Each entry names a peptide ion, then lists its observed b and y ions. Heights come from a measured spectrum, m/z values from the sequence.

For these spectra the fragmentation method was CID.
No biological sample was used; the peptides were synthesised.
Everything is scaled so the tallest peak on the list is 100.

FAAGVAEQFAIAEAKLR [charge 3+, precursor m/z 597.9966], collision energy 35
-----
175.119   1 [y1]
219.113   8 [b2]
244.171   1 [y4++]
288.203   1 [y2]
290.150   3 [b3]
308.692   1 [y5++]
344.211   1 [y6++]
347.171   2 [b4]
400.753   1 [y7++]
416.298   1 [y3]
436.272   1 [y8++]
446.240   10 [b5]
487.335   1 [y4]
509.806   1 [y9++]
517.277   2 [b6]
573.835   2 [y10++]
616.378   1 [y5]
638.356   5 [y11++]
646.320   1 [b7]
673.875   58 [y12++]
687.415   1 [y6]
723.409   11 [y13++]
751.920   34 [y14++]
752.893   7 [b15++]
774.378   1 [b8]
787.438   100 [y15++]
800.499   1 [y7]
809.435   1 [b16++]
822.957   9 [y16++]
871.536   1 [y8]
921.446   1 [b9]
992.484   1 [b10]
1018.604   1 [y9]
1105.568   1 [b11]
1146.663   1 [y10]
1176.605   1 [b12]
1275.706   1 [y11]
-----

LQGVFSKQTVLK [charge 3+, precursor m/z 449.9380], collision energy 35
-----
130.602   1 [y2++]
147.113   1 [y1]
180.136   1 [y3++]
242.150   8 [b2]
260.197   1 [y2]
294.689   1 [y5++]
299.171   1 [b3]
359.265   1 [y3]
398.240   1 [b4]
402.253   1 [y7++]
460.313   1 [y4]
475.787   2 [y8++]
495.274   1 [b9++]
525.321   1 [y9++]
544.809   2 [b10++]
545.308   2 [b5]
553.832   100 [y10++]
588.372   1 [y5]
601.351   1 [b11++]
617.861   20 [y11++]
632.340   1 [b6]
716.466   1 [y6]
760.435   1 [b7]
803.499   1 [y7]
888.494   1 [b8]
950.567   1 [y8]
1088.610   1 [b10]
1106.657   1 [y10]
-----

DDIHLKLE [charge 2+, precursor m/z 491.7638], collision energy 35
-----
148.060   8 [y1]
231.061   5 [b2]
241.106   1 [b4++]
261.145   15 [y2]
320.195   36 [y5++]
344.145   4 [b3]
361.695   1 [b6++]
376.737   100 [y6++]
389.239   21 [y3]
418.237   23 [b7++]
434.250   19 [y7++]
481.204   23 [b4]
502.324   33 [y4]
594.288   24 [b5]
639.382   52 [y5]
722.383   17 [b6]
752.466   4 [y6]
835.467   19 [b7]
867.493   1 [y7]
-----

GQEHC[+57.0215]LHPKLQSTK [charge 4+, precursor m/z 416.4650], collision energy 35
-----
147.113   2 [y1]
168.100   1 [y3++]
186.087   23 [b2]
226.598   3 [b4++]
232.129   1 [y4++]
248.160   1 [y2]
267.832   2 [y7+++]
288.671   2 [y5++]
315.130   4 [b3]
320.477   1 [b8+++]
335.193   6 [y3]
351.213   3 [y9+++]
352.719   6 [y6++]
363.155   3 [b6++]
363.175   3 [b9+++]
400.870   10 [b10+++]
401.245   100 [y7++]
431.685   15 [b7++]
450.243   91 [y11+++]
452.189   3 [b4]
463.251   2 [y4]
469.775   12 [y8++]
480.211   1 [b8++]
493.258   69 [y12+++]
506.249   9 [b13+++]
526.317   2 [y9++]
544.259   4 [b9++]
576.335   9 [y5]
600.801   1 [b10++]
606.332   21 [y10++]
612.219   1 [b5]
664.830   2 [b11++]
674.861   1 [y11++]
704.430   2 [y6]
708.346   2 [b12++]
725.304   2 [b6]
739.383   1 [y12++]
801.483   4 [y7]
803.412   1 [y13++]
862.362   1 [b7]
938.542   1 [y8]
-----

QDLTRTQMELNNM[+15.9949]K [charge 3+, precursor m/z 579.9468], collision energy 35
-----
244.093   17 [b2]
261.621   8 [y4++]
294.148   8 [y2]
318.163   9 [y5++]
357.177   8 [b3]
358.190   8 [b6++]
382.684   6 [y6++]
408.191   19 [y3]
422.220   12 [b7++]
448.204   43 [y7++]
458.225   18 [b4]
487.740   57 [b8++]
512.234   12 [y8++]
522.234   100 [y4]
562.757   91 [y9++]
608.803   10 [b10++]
614.326   3 [b5]
635.318   95 [y5]
640.808   56 [y10++]
691.332   74 [y11++]
715.373   14 [b6]
722.846   9 [b12++]
747.874   81 [y12++]
764.361   73 [y6]
796.364   25 [b13++]
805.387   30 [y13++]
843.432   4 [b7]
895.401   53 [y7]
974.472   4 [b8]
1023.460   2 [y8]
1124.507   1 [y9]
1494.740   1 [y12]
-----

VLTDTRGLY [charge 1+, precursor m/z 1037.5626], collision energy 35
-----
295.165   1 [y2]
314.207   1 [b3]
352.187   1 [y3]
429.234   1 [b4]
508.288   3 [y4]
530.282   2 [b5]
609.336   100 [y5]
686.383   11 [b6]
724.362   3 [y6]
743.405   2 [b7]
825.410   1 [y7]
856.489   12 [b8]
938.494   1 [y8]
-----

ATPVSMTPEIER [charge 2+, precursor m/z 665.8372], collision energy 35
-----
270.145   1 [b3]
304.162   1 [y2]
369.213   2 [b4]
417.246   1 [y3]
438.218   1 [y7++]
456.245   1 [b5]
531.268   1 [y9++]
546.288   1 [y4]
579.795   100 [y10++]
587.286   4 [b6]
630.319   1 [y11++]
643.341   11 [y5]
688.333   4 [b7]
744.389   8 [y6]
785.386   1 [b8]
875.429   3 [y7]
962.461   7 [y8]
1027.513   1 [b10]
1061.530   1 [y9]
1156.555   1 [b11]
1158.582   2 [y10]
-----

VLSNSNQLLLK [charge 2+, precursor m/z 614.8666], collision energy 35
-----
213.160   15 [b2]
260.197   12 [y2]
300.192   5 [b3]
364.737   1 [y6++]
373.281   11 [y3]
408.253   1 [y7++]
414.235   2 [b4]
465.274   2 [y8++]
486.365   9 [y4]
501.267   5 [b5]
508.790   43 [y9++]
565.332   19 [y10++]
615.310   1 [b6]
728.466   14 [y6]
743.368   3 [b7]
815.499   20 [y7]
856.452   5 [b8]
929.541   19 [y8]
969.536   10 [b9]
1016.573   100 [y9]
1082.620   12 [b10]
1129.658   2 [y10]
-----

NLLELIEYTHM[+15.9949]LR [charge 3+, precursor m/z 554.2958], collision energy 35
-----
175.119   1 [y1]
218.123   1 [y3++]
228.134   9 [b2]
286.652   1 [y4++]
288.203   1 [y2]
337.176   1 [y5++]
341.218   7 [b3]
418.708   2 [y6++]
435.238   1 [y3]
470.261   2 [b4]
483.229   3 [y7++]
539.771   7 [y8++]
572.297   1 [y4]
583.345   1 [b5]
596.313   11 [y9++]
613.824   1 [b10++]
660.834   47 [y10++]
673.345   1 [y5]
687.342   1 [b11++]
696.429   1 [b6]
717.376   100 [y11++]
743.884   1 [b12++]
773.919   2 [y12++]
825.472   1 [b7]
836.408   1 [y6]
965.451   1 [y7]
988.535   1 [b8]
1078.535   1 [y8]
1089.583   1 [b9]
-----

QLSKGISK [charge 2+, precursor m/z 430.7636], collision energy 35
-----
147.113   30 [y1]
229.142   10 [b4++]
234.145   24 [y2]
242.150   24 [b2]
266.676   4 [y5++]
310.192   17 [y6++]
314.195   4 [b6++]
329.182   7 [b3]
347.229   5 [y3]
357.711   26 [b7++]
366.734   39 [y7++]
404.250   100 [y4]
457.277   4 [b4]
514.298   4 [b5]
532.345   17 [y5]
619.377   88 [y6]
627.382   8 [b6]
714.414   28 [b7]
732.461   13 [y7]
-----

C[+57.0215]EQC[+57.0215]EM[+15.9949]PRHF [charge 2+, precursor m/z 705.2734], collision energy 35
-----
290.081   12 [b2]
303.145   10 [y2]
352.171   1 [y5++]
418.139   17 [b3]
459.246   5 [y3]
496.707   1 [y7++]
554.204   3 [b8++]
556.299   100 [y4]
560.737   32 [y8++]
578.170   7 [b4]
622.734   69 [b9++]
625.258   3 [y9++]
703.334   1 [y5]
832.377   17 [y6]
854.248   24 [b6]
951.300   1 [b7]
992.408   27 [y7]
1107.402   14 [b8]
1120.466   16 [y8]
1244.461   1 [b9]
1249.509   1 [y9]
-----

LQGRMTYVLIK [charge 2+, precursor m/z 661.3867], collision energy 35
-----
242.150   4 [b2]
260.197   14 [y2]
299.171   1 [b3]
318.210   1 [y5++]
344.184   1 [b6++]
373.281   14 [y3]
425.716   5 [b7++]
434.254   1 [y7++]
455.272   4 [b4]
472.349   8 [y4]
475.250   27 [b8++]
512.305   1 [y8++]
531.792   12 [b9++]
540.815   5 [y9++]
586.313   4 [b5]
588.334   5 [b10++]
604.845   12 [y10++]
635.413   5 [y5]
687.361   3 [b6]
736.460   2 [y6]
850.424   16 [b7]
867.501   5 [y7]
949.492   61 [b8]
1023.602   1 [y8]
1062.576   100 [b9]
1080.623   5 [y9]
1175.661   60 [b10]
1208.682   1 [y10]
-----

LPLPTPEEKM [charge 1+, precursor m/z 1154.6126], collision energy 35
-----
324.228   1 [b3]
407.196   6 [y3]
421.281   1 [b4]
522.329   8 [b5]
536.238   6 [y4]
619.381   1 [b6]
633.291   69 [y5]
734.339   4 [y6]
748.424   9 [b7]
831.392   100 [y7]
877.467   21 [b8]
944.476   26 [y8]
1005.562   55 [b9]
1041.529   18 [y9]
-----

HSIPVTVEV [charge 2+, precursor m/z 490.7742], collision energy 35
-----
218.121   1 [b4++]
225.098   1 [b2]
247.129   12 [y2]
267.655   1 [b5++]
318.179   1 [b6++]
338.182   2 [b3]
346.197   3 [y3]
367.713   19 [b7++]
432.235   100 [b8++]
435.235   1 [b4]
447.245   4 [y4]
534.303   8 [b5]
546.313   1 [y5]
635.351   8 [b6]
643.366   2 [y6]
734.420   42 [b7]
756.450   1 [y7]
843.482   1 [y8]
863.462   14 [b8]
-----